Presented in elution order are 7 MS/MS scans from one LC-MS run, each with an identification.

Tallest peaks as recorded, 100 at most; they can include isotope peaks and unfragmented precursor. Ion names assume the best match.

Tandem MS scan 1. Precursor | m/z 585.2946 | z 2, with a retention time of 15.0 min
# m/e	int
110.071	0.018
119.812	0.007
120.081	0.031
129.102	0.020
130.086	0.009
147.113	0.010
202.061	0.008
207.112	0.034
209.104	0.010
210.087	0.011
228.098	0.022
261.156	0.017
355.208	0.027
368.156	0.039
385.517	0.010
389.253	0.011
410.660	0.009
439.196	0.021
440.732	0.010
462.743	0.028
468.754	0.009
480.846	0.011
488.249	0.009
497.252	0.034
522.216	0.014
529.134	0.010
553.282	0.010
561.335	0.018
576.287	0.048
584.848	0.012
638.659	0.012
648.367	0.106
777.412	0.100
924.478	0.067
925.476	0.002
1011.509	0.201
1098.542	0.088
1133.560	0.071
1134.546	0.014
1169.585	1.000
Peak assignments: y1 +K at 147.113, y3 +NK at 389.253, y5 +TA at 561.335, y6 +S at 648.367, y7 +E at 777.412, y8 +F at 924.478, y8++ at 462.743, y9 +S at 1011.509, y10 +S at 1098.542, b5 at 522.216, y1-H2O at 129.102, y1-NH3 at 130.086, y9-H2O++ at 497.252, b3-H2O at 228.098, precursor-H2O++ at 576.287, precursor at 1169.585, imm F at 120.081, y8 isotope at 925.476
Proposed peptide: ASSFESTANKK, probability 0.99
Modified residues: none
Theoretical neutral mass: 1168.5724 Da
Backbone bonds with an ion: 8 of 10

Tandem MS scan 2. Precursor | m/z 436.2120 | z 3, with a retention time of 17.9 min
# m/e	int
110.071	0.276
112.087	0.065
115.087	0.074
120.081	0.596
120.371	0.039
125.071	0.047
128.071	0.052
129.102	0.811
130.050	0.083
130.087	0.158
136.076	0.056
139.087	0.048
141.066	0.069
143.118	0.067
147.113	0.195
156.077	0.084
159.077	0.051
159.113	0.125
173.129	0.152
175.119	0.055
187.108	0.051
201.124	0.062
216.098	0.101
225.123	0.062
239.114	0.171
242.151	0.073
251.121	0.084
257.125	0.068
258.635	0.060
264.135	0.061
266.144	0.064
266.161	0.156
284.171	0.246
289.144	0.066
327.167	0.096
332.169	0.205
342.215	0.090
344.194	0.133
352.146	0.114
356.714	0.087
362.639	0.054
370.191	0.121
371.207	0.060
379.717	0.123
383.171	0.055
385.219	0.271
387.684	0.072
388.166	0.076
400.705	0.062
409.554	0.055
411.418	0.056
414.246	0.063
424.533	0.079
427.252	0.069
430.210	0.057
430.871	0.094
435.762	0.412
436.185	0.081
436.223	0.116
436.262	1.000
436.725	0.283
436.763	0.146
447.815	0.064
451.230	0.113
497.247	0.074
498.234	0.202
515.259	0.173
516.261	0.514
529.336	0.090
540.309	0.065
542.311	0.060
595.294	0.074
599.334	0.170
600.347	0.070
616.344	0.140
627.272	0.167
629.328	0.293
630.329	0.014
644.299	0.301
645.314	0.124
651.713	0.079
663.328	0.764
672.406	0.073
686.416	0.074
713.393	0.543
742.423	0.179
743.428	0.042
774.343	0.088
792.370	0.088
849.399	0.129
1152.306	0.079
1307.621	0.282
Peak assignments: y1 +K at 147.113, y2 +H at 284.171, y3 +T at 385.219, y4 +M at 516.261, y4++ at 258.635, y5 +F at 663.328, y5++ at 332.169, y6 +E at 792.370, y7 +G at 849.399, b3 +KSQ at 344.194, b5 +NG at 515.259, b6 +E at 644.299, y1-H2O at 129.102, y1-NH3 at 130.087, y2-H2O at 266.161, y5-H2O at 645.314, y6-H2O++ at 387.684, b3-NH3 at 327.167, b5-H2O at 497.247, b5-NH3 at 498.234, b6-NH3 at 627.272, b7-NH3 at 774.343, precursor-H2O+++ at 430.210, internal SQ at 216.098, internal TH at 239.114, imm H at 110.071, imm F at 120.081
Proposed peptide: KSQNGEFMTHK, probability 0.99
Modified residues: none
Theoretical neutral mass: 1305.6136 Da
Backbone bonds with an ion: 8 of 10

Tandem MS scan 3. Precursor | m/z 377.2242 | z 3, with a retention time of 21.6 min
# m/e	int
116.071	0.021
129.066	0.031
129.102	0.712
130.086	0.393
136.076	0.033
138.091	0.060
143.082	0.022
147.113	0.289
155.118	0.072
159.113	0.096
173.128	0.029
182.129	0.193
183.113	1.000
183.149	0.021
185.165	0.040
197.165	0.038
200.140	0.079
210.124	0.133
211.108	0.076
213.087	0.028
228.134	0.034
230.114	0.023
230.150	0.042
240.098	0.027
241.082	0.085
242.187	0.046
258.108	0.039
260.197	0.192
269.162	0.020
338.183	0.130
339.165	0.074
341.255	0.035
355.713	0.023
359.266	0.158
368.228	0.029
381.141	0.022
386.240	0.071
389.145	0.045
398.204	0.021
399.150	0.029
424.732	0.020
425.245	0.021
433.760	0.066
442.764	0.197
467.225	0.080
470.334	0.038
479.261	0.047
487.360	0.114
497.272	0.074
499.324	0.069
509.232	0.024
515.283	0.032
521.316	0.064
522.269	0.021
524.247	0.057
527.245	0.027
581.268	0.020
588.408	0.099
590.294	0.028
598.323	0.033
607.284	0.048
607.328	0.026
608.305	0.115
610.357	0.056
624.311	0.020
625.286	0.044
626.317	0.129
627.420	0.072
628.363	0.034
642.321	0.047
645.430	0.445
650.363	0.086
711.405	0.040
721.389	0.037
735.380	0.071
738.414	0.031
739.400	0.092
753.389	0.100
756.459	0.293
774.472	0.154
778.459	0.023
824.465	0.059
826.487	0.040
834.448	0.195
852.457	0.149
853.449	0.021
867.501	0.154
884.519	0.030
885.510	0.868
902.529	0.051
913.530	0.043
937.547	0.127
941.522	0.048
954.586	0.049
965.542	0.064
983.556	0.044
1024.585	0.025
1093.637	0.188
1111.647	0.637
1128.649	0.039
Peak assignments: y1 +K at 147.113, y2 +L at 260.197, y3 +V at 359.266, y4 +K at 487.360, y5 +T at 588.408, y6 +G at 645.430, y7 +E at 774.472, y8 +Q at 902.529, b2 +QV at 228.134, b9 at 983.556, y1-H2O at 129.102, y1-NH3 at 130.086, y2-H2O at 242.187, y3-H2O at 341.255, y4-NH3 at 470.334, y6-H2O at 627.420, y7-H2O at 756.459, y8-H2O at 884.519, y8-NH3 at 885.510, y8-H2O++ at 442.764, b2-H2O at 210.124, b2-NH3 at 211.108, b3-H2O at 338.183, b3-NH3 at 339.165, b4-H2O at 467.225, b5-H2O at 524.247, b7-H2O at 753.389, b8-H2O at 852.457, b8-NH3 at 853.449, b9-H2O at 965.542, a2 at 200.140, internal QE-CO at 230.114, internal TK at 230.150, internal QE-H2O at 240.098, internal QE at 258.108, internal GTKV at 386.240
Proposed peptide: QVQEGTKVLK, probability 0.99
Modified residues: none
Theoretical neutral mass: 1128.6503 Da
Backbone bonds with an ion: 8 of 9
Likely also present: STYKEAFRK, 3+, precursor 377.21. Ions: y4 at 521.316, y5 at 650.363, y6 at 778.459, y7 at 941.522

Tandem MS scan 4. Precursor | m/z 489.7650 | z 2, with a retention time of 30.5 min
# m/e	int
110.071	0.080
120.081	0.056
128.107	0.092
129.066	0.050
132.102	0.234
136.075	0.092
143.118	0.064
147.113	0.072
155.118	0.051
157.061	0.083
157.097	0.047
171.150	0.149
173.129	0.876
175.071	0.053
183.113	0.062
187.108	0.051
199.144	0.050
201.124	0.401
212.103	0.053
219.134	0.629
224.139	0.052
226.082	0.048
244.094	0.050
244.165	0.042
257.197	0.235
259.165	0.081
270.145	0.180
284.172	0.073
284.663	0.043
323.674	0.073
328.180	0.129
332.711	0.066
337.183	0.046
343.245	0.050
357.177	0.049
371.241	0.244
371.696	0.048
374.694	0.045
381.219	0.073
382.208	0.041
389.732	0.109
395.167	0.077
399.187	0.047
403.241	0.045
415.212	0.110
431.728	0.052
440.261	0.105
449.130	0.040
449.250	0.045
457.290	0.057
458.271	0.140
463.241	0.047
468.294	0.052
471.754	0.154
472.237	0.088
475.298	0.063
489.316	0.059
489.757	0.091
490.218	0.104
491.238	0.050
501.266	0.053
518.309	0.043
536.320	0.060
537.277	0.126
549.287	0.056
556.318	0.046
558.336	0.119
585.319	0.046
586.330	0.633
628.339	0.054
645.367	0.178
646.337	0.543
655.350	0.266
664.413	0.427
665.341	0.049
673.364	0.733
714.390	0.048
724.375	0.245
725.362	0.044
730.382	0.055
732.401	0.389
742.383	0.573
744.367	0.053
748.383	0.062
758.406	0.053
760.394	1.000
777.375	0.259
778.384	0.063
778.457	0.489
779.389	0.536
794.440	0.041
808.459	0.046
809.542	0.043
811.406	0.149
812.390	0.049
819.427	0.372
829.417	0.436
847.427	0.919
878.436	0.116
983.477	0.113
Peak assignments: y1 +L at 132.102, y2 +S at 219.134, b3 +RTI at 371.241, b4 +S at 458.271, b5 +Q at 586.330, b6 +S at 673.364, b6++ at 337.183, b7 +S at 760.394, b8 +S at 847.427, y2-H2O at 201.124, b4-H2O at 440.261, b5-H2O++ at 284.663, b6-H2O at 655.350, b6-H2O++ at 328.180, b7-H2O at 742.383, b7-H2O++ at 371.696, b8-H2O at 829.417, b8-H2O++ at 415.212, a3 at 343.245, a5 at 558.336, a6 at 645.367, a7 at 732.401, a8 at 819.427, internal SS-H2O at 157.061, internal SS at 175.071
Proposed peptide: RTISQSSSL, probability 0.99
Modified residues: none
Theoretical neutral mass: 977.5142 Da
Backbone bonds with an ion: 6 of 8

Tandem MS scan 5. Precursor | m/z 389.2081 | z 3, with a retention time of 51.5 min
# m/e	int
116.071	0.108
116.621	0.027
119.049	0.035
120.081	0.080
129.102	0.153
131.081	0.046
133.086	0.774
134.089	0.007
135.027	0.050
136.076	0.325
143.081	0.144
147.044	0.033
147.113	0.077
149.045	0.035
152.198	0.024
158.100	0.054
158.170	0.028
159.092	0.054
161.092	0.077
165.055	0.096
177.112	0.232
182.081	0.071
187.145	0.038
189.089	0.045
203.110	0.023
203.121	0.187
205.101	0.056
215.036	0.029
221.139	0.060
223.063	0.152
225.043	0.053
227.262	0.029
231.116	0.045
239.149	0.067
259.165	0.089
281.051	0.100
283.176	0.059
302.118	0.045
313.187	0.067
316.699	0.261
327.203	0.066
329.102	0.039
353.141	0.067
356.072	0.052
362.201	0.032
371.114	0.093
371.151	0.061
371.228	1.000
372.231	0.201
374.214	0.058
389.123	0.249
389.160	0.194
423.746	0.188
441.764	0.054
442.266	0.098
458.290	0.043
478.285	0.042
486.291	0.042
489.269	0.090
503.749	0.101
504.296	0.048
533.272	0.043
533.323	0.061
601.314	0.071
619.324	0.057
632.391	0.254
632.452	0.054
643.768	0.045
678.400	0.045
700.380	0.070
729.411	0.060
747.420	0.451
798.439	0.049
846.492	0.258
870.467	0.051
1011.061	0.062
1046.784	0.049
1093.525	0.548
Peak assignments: y1 +K at 147.113, y4 +RVM at 533.323, y5 +V at 632.391, y5++ at 316.699, y6 +D at 747.420, y6++ at 374.214, y7 +V at 846.492, y7++ at 423.746, y8++ +M at 489.269, b2 +ST at 189.089, y1-H2O at 129.102, y6-H2O at 729.411, b3-H2O at 302.118, b8-H2O at 870.467, a2 at 161.092, internal VRVM at 486.291
Proposed peptide: STMVDVRVMK, probability 0.99
Modified residues: none
Theoretical neutral mass: 1164.5995 Da
Backbone bonds with an ion: 6 of 9

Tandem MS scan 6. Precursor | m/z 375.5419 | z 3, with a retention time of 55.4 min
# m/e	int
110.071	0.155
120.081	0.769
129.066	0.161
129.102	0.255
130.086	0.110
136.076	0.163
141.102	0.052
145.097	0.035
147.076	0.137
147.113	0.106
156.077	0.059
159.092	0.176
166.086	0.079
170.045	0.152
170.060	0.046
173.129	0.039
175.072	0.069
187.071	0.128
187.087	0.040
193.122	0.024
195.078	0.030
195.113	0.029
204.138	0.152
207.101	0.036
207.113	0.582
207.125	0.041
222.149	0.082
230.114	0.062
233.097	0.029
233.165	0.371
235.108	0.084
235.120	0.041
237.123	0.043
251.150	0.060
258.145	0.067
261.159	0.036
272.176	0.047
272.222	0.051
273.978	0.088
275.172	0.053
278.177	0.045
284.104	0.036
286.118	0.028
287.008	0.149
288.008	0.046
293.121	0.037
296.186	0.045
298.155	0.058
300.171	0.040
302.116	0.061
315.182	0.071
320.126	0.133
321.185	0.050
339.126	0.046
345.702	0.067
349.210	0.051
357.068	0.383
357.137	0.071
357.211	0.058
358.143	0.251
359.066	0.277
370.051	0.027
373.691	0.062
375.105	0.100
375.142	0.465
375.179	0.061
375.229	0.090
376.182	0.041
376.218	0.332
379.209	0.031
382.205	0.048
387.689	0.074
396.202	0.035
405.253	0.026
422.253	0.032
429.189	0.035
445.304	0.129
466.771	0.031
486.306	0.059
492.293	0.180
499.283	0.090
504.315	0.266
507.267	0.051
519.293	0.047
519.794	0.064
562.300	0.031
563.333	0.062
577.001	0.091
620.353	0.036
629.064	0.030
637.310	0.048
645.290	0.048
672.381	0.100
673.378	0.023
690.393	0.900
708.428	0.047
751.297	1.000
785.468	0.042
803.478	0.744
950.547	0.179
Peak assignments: y1 +K at 147.113, y2 +Q at 275.172, y4 +KT at 504.315, y5 +W at 690.393, y5++ at 345.702, y6 +L at 803.478, y7 +F at 950.547, y8++ +S at 519.293, b2 +SS at 175.072, y1-H2O at 129.102, y1-NH3 at 130.086, y2-NH3 at 258.145, y4-H2O at 486.306, y5-H2O at 672.381, y6-H2O at 785.468, y7-H2O++ at 466.771, a2 at 147.076, imm F at 120.081, imm W at 159.092
Proposed peptide: SSFLWKTQK, probability 0.99
Modified residues: none
Theoretical neutral mass: 1123.6026 Da
Backbone bonds with an ion: 7 of 8

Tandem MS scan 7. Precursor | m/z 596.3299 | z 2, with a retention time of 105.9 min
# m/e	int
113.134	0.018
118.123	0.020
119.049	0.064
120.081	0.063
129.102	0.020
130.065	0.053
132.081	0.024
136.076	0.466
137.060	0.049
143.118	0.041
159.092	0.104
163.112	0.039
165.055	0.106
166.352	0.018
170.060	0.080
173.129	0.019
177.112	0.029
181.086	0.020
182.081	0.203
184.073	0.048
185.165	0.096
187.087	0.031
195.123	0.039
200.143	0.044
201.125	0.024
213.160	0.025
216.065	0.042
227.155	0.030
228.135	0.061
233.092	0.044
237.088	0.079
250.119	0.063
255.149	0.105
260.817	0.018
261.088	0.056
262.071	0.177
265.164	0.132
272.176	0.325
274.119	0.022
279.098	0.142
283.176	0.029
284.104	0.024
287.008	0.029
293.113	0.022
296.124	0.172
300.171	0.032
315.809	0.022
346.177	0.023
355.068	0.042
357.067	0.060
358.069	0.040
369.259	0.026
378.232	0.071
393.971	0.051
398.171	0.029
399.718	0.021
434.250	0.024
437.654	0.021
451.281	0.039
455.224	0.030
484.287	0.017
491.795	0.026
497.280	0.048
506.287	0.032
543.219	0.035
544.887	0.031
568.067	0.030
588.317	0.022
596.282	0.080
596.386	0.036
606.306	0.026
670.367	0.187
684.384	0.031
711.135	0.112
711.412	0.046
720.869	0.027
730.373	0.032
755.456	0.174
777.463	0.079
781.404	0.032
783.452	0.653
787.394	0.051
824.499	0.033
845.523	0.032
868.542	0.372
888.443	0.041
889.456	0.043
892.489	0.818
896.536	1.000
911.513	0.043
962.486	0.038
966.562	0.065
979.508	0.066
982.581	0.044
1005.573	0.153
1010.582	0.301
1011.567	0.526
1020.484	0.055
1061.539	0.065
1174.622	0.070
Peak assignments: y1 +Y at 182.081, y2 +N at 296.124, y7 at 979.508, b2 +VI at 213.160, b3 +R at 369.259, b4 +D at 484.287, b5 +W at 670.367, b6 +L at 783.452, b7 +L at 896.536, b8 +N at 1010.582, y2-NH3 at 279.098, b8-NH3++ at 497.280, a2 at 185.165, a6 at 755.456, a7 at 868.542, a8 at 982.581, imm Y at 136.076, imm W at 159.092
Proposed peptide: VIRDWLLNY, probability 0.99
Modified residues: none
Theoretical neutral mass: 1190.6448 Da
Backbone bonds with an ion: 7 of 8

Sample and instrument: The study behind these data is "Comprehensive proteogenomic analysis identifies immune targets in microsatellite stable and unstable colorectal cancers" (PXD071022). Taxon: Homo sapiens. No digest: the peptides were measured without adding a protease. The mass spectrometer used for acquisition was Orbitrap Ascend.